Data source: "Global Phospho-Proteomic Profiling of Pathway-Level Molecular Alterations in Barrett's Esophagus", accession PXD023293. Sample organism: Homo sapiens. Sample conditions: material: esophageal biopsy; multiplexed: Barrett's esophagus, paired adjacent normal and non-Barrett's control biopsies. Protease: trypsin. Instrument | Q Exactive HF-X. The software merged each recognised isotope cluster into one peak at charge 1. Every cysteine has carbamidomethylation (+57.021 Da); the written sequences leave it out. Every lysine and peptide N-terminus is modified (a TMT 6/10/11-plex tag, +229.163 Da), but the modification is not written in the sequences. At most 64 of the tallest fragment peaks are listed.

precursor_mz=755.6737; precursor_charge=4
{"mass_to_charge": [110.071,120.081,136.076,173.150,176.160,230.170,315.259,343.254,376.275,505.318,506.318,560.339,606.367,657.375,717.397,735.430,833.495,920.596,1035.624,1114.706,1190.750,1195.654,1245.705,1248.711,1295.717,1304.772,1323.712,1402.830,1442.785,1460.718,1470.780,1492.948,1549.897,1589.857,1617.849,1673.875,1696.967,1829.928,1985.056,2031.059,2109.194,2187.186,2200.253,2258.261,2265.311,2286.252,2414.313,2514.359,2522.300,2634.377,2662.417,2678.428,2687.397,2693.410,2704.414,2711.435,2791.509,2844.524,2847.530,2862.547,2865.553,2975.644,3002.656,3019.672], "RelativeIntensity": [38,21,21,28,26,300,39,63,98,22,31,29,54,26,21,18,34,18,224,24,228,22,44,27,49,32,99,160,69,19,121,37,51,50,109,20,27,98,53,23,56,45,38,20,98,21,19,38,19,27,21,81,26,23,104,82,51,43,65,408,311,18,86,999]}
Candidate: LYGKDCQFFPDKVQTEK (99%)
Modifications: only the fixed ones
Calculated mass: 3018.6660 Da
Mass error: -0.1 ppm
Bond coverage: 14 of 16
Protein: Calcium-activated chloride channel regulator 4 (CLCA4, Q14CN2)
Protein's organism: Homo sapiens
Neutral mass: 3018.666 Da
Marked peaks:
  120.081 imm F
  136.076 imm Y
  230.170 tag ion
  315.259 a1
  343.254 b1
  376.275 y1
  505.318 y2
  506.318 b2
  606.367 y3
  717.397 y4-NH3
  833.495 y5
  920.596 b4
  1035.624 b5
  1190.750 y6
  1195.654 b6
  1295.717 a7
  1323.712 b7
  1402.830 y8
  1442.785 a8
  1470.780 b8
  1549.897 y9
  1589.857 a9
  1617.849 b9
  1696.967 y10
  1829.928 b11
  1985.056 y12
  2187.186 b12
  2258.261 a13
  2286.252 b13
  2414.313 b14
  2514.359 y15
  3019.672 precursor